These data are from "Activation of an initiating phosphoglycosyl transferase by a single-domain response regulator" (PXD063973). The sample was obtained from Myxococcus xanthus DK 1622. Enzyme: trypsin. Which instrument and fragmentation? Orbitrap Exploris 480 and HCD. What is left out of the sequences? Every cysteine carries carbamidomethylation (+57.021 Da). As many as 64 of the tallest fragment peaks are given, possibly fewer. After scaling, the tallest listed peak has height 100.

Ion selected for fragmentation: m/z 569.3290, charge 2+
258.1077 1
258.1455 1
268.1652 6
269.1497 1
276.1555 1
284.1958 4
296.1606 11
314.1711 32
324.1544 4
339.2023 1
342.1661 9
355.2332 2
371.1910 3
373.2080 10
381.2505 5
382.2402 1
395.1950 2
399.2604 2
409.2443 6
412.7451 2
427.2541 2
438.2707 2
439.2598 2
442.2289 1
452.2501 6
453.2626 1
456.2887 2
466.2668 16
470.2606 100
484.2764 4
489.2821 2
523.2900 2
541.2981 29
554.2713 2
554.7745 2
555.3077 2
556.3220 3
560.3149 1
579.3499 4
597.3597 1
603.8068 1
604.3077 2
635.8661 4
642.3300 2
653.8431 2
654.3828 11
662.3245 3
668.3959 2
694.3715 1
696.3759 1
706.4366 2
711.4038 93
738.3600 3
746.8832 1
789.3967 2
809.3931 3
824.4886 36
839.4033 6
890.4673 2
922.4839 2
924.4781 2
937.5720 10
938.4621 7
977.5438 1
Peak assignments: 276.1555 is y2 +EK; 373.2080 is y3 +P; 470.2606 is y4 +P; 541.2981 is y5 +A; 654.3828 is y6 +L; 711.4038 is y7 +G; 824.4886 is y8 +L; 412.7451 is y8 2+; 937.5720 is y9 +L; 314.1711 is b3 +EAL; 427.2541 is b4 +L; 484.2764 is b5 +G; 597.3597 is b6 +L; 668.3959 is b7 +A; 258.1455 is y2-H2O; 452.2501 is y4-H2O; 523.2900 is y5-H2O; 694.3715 is y7-NH3; 296.1606 is b3-H2O; 409.2443 is b4-H2O; 466.2668 is b5-H2O; 579.3499 is b6-H2O; 399.2604 is a4; 284.1958 is internal-LLG; 324.1544 is internal-PPE; 339.2023 is internal-GLAP; 355.2332 is internal-ALLG; 395.1950 is internal-APPE
Interpretation: EALLGLAPPEK
Estimated confidence: very high
Modifications: none
Chemical formula: C52H88N12O16
Precursor mass error: -0.6 ppm
Bonds covered: 8 of 10
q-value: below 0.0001
Species: Myxococcus xanthus
Measured neutral mass: 1136.643 Da
Stretches of unproven order: E1-A2, E10-K11